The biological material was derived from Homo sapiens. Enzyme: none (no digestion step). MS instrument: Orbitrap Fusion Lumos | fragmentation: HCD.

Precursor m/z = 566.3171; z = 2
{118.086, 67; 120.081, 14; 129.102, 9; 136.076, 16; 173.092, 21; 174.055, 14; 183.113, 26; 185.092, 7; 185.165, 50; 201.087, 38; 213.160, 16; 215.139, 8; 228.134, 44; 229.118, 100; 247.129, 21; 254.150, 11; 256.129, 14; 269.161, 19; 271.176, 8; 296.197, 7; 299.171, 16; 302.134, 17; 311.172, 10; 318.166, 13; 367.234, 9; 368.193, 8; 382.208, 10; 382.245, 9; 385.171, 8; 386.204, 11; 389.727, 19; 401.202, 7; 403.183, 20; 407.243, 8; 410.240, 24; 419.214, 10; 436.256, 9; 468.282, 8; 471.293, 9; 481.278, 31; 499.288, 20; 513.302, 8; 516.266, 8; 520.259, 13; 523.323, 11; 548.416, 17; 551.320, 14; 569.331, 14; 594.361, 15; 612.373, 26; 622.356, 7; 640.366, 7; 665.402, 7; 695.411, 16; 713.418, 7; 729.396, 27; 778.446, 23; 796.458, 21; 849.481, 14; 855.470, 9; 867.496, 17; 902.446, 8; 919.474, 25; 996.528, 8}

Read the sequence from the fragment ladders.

Neutral mass 1130.620 Da (precursor m/z 566.3171, 2+).

y series | from C-terminus | start H2O + H+ (19.018):
y1 118.086: +99.068 = V
y2 247.129: +129.043 = E
y3 318.166: +71.037 = A
y4 419.214: +101.048 = T
y5 520.259: +101.045 = T
Final y -> MH+: 611.37 = residues left unassigned

Take a proton (1.007) as the start and read the b series from the N-terminus:
b ion 228.134: +227.127 = a mass that would fit A + R, or L/I + N, or Q + V
b ion 299.171: +71.037 = A
b ion 386.204: +87.033 = S
b ion 499.288: +113.084 = L/I
b ion 612.373: +113.085 = L/I
b ion 713.418: +101.045 = T

Together the steps give [227.127]ASLLTTAEV, with each open stretch written as its mass. Any L could be I.

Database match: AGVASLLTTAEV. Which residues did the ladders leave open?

227.127 = AGV (calculated 227.127)
Its calculated mass is 1130.618 Da, and the precursor gives 1130.620.

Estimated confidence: 99%
Fragment assignments:
229.118  y2-18
118.086  y1
228.134  b3
201.087  internal AE
481.278  b6-18
612.373  b7
173.092  internal TA
247.129  y2
796.458  b9-18
403.183  internal TTAE
499.288  b6
867.496  b10-18
302.134  internal TAE
299.171  b4
695.411  b8-18
594.361  b7-18
318.166  y3
520.259  y5
386.204  b5
419.214  y4
471.293  a6
996.528  b11-18
271.176  a4
368.193  b5-18
215.139  internal LT
401.202  y4-18
713.418  b8